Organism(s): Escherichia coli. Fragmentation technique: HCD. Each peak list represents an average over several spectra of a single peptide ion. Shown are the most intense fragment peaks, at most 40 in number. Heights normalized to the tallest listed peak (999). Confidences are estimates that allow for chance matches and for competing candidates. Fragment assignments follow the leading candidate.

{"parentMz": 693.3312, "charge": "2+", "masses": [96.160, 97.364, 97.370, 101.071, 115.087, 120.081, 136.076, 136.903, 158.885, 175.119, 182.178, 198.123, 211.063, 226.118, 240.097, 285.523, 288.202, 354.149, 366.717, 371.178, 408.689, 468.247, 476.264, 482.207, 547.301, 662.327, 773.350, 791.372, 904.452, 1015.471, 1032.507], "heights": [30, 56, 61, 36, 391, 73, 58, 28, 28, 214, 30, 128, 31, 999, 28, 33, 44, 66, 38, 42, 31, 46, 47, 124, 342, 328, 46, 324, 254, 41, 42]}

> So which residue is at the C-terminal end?
Arginine, written R.

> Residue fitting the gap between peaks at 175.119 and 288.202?
A residue mass of 113.084, that of leucine or isoleucine (L/I), matches the observed gap of 113.083.

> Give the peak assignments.
101.071: imm. Q
175.119: y1
198.123: internal PQ-CO
226.118: internal PQ
288.202: y2
354.149: b3
468.247: internal PQLE
476.264: y4
482.207: b4
547.301: y5
662.327: y6
773.350: y7-H2O
791.372: y7
904.452: y8
1015.471: y9-NH3
1032.507: y9

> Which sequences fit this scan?
C[Pyro-carbamidomethyl]LPQLEN[Deamidated]AGMLR (99%)

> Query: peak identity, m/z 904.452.
m/z 904.452, ion y8, the last 8 residues (LENAGMLR), charge 1+.

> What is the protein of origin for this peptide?
Ribosome-binding ATPase YchF (ychF, P0ABU2), residues 168 to 179.

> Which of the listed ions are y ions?
y1, y2, y4, y5, y6, y7, y8 and y9.

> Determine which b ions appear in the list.
b3 and b4.